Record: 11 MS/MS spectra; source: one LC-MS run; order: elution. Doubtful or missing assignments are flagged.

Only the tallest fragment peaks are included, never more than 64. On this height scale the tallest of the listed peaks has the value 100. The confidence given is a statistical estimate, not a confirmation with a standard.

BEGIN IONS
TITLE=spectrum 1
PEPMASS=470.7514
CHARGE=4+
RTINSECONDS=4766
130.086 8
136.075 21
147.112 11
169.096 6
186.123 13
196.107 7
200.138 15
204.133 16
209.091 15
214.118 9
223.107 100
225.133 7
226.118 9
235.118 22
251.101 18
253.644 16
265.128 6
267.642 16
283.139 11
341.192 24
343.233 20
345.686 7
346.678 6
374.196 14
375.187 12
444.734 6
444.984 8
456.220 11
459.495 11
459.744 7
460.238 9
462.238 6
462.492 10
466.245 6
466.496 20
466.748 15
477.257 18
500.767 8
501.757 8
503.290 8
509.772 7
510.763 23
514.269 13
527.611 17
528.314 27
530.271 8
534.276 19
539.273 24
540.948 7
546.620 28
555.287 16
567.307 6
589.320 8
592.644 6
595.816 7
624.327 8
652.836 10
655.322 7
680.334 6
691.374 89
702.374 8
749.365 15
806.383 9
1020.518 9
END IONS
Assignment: (cam)-NKPHVNIGTIGHVDHGK - 35%; NKPH(cam)VNIGTIGHVDHGK - 15%; NK(cam)PHVNIGTIGHVDHGK - 10%; NKPHVNIGTIGH(cam)VDHGK - 10%
Assigned peaks (best match): 130.086 is y1-NH3, 147.112 is y1, 186.123 is y2-H2O, 204.133 is y2, 267.642 is b4++, 283.139 is b2-NH3, 341.192 is y3, 346.678 is y6++, 374.196 is b6++, 375.187 is y7++, 456.220 is y4, 466.245 is precursor-H2O++++, 466.496 is precursor-NH3++++, 466.748 is precursor-NH3++++ iso1, 500.767 is b9-H2O++, 501.757 is y10-H2O++, 509.772 is b9++, 510.763 is y10++, 527.611 is y15+++, 534.276 is b4, 555.287 is y5, 567.307 is y11++, 624.327 is y12++, 749.365 is y7, 1020.518 is y10

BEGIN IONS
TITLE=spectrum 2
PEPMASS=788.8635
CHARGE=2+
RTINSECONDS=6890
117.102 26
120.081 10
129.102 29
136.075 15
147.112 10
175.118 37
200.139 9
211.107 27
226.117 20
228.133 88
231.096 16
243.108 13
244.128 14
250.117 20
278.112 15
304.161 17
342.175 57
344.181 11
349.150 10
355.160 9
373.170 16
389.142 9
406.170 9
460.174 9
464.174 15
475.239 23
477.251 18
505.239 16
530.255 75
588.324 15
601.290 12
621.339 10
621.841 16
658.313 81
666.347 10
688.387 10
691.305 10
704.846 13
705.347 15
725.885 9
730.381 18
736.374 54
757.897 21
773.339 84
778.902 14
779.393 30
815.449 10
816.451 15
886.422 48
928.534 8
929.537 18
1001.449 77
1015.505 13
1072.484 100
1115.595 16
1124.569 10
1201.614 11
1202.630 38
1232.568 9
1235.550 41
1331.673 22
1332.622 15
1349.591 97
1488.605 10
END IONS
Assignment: VQNYADIDGAPEER - 99%
Theoretical neutral mass: 1575.7165 Da
Assigned peaks: 136.075 is imm(Y), 175.118 is y1, 200.139 is a2, 211.107 is b2-NH3, 226.117 is int. GAP, 228.133 is b2, 243.108 is int. QN, 250.117 is int. NY-CO, 278.112 is int. NY, 304.161 is y2, 342.175 is b3, 349.150 is int. NYA, 355.160 is int. GAPE, 406.170 is int. QNY, 464.174 is int. NYAD, 505.239 is b4, 530.255 is y4, 601.290 is y5, 658.313 is y6, 691.305 is b6, 773.339 is y7, 886.422 is y8, 1001.449 is y9, 1072.484 is y10, 1235.550 is y11, 1349.591 is y12

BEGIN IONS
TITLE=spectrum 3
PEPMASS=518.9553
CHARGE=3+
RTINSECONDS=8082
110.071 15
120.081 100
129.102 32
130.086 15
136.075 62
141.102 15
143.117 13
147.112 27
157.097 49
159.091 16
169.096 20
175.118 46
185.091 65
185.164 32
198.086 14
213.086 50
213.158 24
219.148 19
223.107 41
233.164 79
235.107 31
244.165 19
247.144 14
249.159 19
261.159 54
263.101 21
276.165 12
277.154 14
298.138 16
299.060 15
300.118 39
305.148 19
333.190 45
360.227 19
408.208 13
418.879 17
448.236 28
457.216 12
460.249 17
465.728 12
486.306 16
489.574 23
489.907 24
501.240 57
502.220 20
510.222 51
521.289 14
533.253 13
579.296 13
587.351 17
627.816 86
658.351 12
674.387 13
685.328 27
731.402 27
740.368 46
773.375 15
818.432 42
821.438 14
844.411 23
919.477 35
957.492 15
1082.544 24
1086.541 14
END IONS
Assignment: LFVLYTSGSTGK(cam)PK - 75%
Assigned peaks: 120.081 is imm(F), 129.102 is y1-H2O, 130.086 is y1-NH3, 136.075 is imm(Y), 147.112 is y1, 233.164 is a2, 244.165 is y2, 261.159 is b2, 360.227 is b3, 460.249 is y9++, 486.306 is y4, 587.351 is y5, 674.387 is y6, 731.402 is y7, 818.432 is y8, 919.477 is y9, 1082.544 is y10

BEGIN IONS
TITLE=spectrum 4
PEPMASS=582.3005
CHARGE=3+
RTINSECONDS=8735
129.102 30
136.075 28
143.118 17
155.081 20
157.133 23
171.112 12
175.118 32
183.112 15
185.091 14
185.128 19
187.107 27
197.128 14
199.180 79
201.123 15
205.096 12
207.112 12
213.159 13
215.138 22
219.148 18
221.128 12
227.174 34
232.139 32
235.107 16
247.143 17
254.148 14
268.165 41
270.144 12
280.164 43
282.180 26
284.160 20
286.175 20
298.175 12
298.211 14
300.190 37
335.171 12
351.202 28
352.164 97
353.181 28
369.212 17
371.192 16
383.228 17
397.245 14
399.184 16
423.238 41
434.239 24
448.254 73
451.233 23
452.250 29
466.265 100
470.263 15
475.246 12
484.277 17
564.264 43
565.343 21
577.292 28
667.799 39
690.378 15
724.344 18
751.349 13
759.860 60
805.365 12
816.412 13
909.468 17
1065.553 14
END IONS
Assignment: not identified

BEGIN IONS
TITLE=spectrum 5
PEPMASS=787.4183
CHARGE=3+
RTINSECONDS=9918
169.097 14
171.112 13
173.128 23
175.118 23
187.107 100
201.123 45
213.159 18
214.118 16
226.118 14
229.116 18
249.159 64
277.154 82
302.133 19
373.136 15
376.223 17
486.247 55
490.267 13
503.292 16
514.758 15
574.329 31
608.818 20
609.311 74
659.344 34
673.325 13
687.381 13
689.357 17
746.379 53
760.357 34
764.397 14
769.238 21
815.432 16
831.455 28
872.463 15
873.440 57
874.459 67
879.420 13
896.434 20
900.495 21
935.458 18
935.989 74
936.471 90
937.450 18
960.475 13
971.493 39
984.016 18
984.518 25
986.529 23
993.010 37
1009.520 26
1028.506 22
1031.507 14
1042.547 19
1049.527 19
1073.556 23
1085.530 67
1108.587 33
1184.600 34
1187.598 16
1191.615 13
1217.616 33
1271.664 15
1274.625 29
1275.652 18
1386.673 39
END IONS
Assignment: YLVNPTGK(cam)FVVGGPQGDAGLTGR - 70%
Assigned peaks: 175.118 is y1, 214.118 is int. VGG, 249.159 is a2, 277.154 is b2, 376.223 is b3, 486.247 is y10++, 490.267 is b4, 503.292 is y5, 514.758 is y11++, 574.329 is y6, 687.381 is int. PTGK(cam)FV, 689.357 is y7, 746.379 is y8, 935.989 is y19++, 971.493 is y10, 993.010 is y20++, 1028.506 is y11, 1042.547 is y21++, 1085.530 is y12, 1184.600 is y13

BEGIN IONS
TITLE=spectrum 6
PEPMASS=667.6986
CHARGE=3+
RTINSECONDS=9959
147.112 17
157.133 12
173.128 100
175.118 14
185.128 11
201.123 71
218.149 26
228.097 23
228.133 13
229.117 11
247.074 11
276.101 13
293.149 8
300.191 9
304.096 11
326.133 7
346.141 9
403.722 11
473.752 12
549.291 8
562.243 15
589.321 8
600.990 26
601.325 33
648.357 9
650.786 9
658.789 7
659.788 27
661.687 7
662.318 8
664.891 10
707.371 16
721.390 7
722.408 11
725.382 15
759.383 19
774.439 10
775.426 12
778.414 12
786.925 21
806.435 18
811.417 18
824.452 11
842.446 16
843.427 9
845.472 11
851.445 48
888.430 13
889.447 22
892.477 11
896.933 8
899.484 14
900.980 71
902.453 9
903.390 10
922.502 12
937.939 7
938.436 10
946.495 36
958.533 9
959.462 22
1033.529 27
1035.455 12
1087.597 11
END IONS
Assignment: SLVEEDKLELAK(cam)ELEAK - 85%
Theoretical neutral mass: 2000.0678 Da
Assigned peaks: 147.112 is y1, 157.133 is int. LA-CO, 173.128 is a2, 185.128 is int. LA, 201.123 is b2, 218.149 is y2, 229.117 is int. VE, 300.191 is b3, 589.321 is y5, 600.990 is y15+++, 601.325 is y15+++ iso1, 661.687 is precursor-H2O+++, 664.891 is y11++, 722.408 is y12++, 774.439 is y6, 778.414 is y13-NH3++, 786.925 is y13++, 842.446 is y14-H2O++, 845.472 is y7, 851.445 is y14++, 900.980 is y15++, 1087.597 is y9

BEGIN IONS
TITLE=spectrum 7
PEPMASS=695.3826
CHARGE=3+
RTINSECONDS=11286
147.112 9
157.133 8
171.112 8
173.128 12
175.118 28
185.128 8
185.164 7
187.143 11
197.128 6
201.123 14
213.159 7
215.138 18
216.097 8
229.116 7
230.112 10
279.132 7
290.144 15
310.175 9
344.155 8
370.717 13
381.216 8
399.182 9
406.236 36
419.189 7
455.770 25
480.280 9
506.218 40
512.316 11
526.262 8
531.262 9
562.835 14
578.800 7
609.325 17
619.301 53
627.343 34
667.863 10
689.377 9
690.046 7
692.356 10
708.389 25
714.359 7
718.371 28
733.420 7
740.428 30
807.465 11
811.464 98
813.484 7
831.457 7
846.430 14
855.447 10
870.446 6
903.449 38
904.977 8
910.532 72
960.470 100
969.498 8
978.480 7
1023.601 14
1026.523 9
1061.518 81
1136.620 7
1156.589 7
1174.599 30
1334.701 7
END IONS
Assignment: K(cam)AALADIAVLTGGQVISEDR - 50%; (cam)-KAALADIAVLTGGQVISEDR - 20%
Assigned peaks (best match): 157.133 is int. AL-CO, 171.112 is int. AV, 173.128 is int. IS-CO, 175.118 is y1, 185.128 is int. AL, 185.164 is int. VL-CO, 187.143 is int. LT-CO, 197.128 is int. LT-H2O, 201.123 is int. IS, 213.159 is int. VL, 215.138 is int. LT, 216.097 is int. TGG, 229.116 is int. DI, 290.144 is y2, 344.155 is int. TGGQ, 370.717 is b7++, 406.236 is b8++, 419.189 is y3, 455.770 is b9++, 506.218 is y4, 512.316 is b5, 531.262 is y10++, 562.835 is b11++, 578.800 is y11-H2O++, 619.301 is y5, 627.343 is b6, 689.377 is precursor-H2O+++, 718.371 is y6, 733.420 is b15++, 740.428 is b7, 811.464 is b8, 846.430 is y7, 903.449 is y8, 910.532 is b9, 960.470 is y9, 1061.518 is y10, 1156.589 is y11-H2O, 1174.599 is y11

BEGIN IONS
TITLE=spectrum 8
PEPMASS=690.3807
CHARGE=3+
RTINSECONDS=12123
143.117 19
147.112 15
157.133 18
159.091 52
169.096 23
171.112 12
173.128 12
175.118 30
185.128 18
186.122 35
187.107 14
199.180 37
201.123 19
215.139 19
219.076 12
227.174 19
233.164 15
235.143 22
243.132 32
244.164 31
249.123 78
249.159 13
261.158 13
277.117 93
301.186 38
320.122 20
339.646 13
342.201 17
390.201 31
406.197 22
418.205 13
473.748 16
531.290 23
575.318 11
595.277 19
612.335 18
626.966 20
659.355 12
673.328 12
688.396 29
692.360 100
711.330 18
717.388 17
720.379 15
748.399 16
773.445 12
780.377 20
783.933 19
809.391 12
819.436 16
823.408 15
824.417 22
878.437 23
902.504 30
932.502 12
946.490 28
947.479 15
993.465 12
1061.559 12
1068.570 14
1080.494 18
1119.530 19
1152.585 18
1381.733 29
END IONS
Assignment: FELIK(cam)PPADVDVLM(ox)IAPK - 60%; FELIKPPAD(cam)VDVLM(ox)IAPK - 10%
Assigned peaks (best match): 147.112 is y1, 244.164 is y2, 249.123 is a2, 277.117 is b2, 390.201 is b3, 575.318 is y5, 688.396 is b5, 783.933 is y14++, 902.504 is y8, 1068.570 is b9, 1381.733 is b12

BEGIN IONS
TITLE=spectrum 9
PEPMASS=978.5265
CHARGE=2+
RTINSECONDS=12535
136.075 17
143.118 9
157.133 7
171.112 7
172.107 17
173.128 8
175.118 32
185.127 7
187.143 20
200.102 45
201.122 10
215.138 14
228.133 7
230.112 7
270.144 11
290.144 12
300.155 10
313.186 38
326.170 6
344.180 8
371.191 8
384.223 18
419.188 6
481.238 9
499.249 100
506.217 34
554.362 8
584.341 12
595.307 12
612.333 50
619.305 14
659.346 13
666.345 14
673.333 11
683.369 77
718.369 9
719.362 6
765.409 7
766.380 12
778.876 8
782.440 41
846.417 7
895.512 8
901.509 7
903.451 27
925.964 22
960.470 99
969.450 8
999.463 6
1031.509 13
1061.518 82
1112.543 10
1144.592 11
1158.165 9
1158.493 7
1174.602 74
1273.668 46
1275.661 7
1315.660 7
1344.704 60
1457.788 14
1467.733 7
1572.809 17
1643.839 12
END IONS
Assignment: (cam)-AALADIAVLTGGQVISEDR - 60%
Assigned peaks: 143.118 is int. AV-CO, 157.133 is int. AL-CO, 171.112 is int. AV, 172.107 is a2, 173.128 is int. IS-CO, 175.118 is y1, 185.127 is int. AL, 187.143 is int. LT-CO, 200.102 is b2, 201.122 is int. IS, 215.138 is int. LT, 228.133 is int. QV, 290.144 is y2, 300.155 is int. LAD, 313.186 is b3, 371.191 is int. ALAD, 384.223 is b4, 419.188 is y3, 481.238 is b5-H2O, 499.249 is b5, 506.217 is y4, 584.341 is a6, 612.333 is b6, 619.305 is y5, 683.369 is b7, 718.369 is y6, 782.440 is b8, 895.512 is b9, 903.451 is y8, 960.470 is y9, 1061.518 is y10, 1174.602 is y11, 1273.668 is y12, 1344.704 is y13, 1457.788 is y14, 1572.809 is y15, 1643.839 is y16

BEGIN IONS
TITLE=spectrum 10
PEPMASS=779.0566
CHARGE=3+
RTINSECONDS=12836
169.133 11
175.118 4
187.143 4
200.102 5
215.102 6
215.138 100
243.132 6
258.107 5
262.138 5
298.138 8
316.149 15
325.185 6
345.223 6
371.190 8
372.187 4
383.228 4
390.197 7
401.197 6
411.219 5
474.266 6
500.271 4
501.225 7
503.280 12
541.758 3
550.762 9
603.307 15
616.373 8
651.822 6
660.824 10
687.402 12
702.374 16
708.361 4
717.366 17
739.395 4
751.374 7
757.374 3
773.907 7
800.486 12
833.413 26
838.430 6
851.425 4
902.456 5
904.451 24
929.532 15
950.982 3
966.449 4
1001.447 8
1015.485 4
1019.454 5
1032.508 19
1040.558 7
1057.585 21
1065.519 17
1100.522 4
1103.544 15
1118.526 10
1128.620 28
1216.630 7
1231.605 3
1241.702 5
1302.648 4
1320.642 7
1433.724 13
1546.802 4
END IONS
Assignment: DKAGDGTTTATVLAQAMVEEGLR selected as M+1 - 99%
Theoretical neutral mass: 2333.1533 Da
Assigned peaks: 175.118 is y1, 298.138 is b3-NH3, 345.223 is y3, 372.187 is b4, 474.266 is y4, 501.225 is b11-H2O++, 550.762 is b12-H2O++, 603.307 is y5, 651.822 is b14++, 702.374 is y6, 751.374 is b16++, 833.413 is y7, 904.451 is y8, 1001.447 is b11-H2O, 1015.485 is y9-NH3, 1019.454 is b11, 1032.508 is y9, 1100.522 is b12-H2O, 1103.544 is y10, 1118.526 is b12, 1216.630 is y11, 1231.605 is b13, 1302.648 is b14

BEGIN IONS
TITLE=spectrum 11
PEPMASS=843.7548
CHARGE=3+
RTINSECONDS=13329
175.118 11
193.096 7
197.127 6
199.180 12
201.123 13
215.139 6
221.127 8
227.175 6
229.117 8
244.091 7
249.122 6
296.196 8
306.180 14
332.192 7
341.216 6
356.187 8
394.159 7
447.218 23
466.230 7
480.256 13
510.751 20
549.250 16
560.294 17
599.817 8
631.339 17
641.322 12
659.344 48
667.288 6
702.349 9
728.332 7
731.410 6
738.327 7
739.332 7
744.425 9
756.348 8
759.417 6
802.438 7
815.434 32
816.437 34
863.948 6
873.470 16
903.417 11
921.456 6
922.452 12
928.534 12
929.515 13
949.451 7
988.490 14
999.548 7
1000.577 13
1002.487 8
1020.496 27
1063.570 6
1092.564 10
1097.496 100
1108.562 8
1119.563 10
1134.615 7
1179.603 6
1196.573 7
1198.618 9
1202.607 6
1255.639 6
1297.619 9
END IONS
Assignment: (cam)-YLGETVTQAVITVPAYFNDSQR - 20%; YLGE(cam)TVTQAVITVPAYFNDSQR - 10%
Assigned peaks (best match): 175.118 is y1, 193.096 is a1, 306.180 is a2, 549.250 is y9++, 702.349 is b6-H2O, 949.451 is b8, 1002.487 is b9-H2O, 1020.496 is b9, 1097.496 is y9, 1119.563 is b10, 1196.573 is y10, 1297.619 is y11

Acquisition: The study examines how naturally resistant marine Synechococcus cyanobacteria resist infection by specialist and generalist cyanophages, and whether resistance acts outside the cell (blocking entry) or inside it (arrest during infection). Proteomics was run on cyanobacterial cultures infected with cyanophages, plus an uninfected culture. Experimental condition: organism: Synechococcus; treatment: cyanophage infection. Protease: trypsin. Setup: Q Exactive, HCD.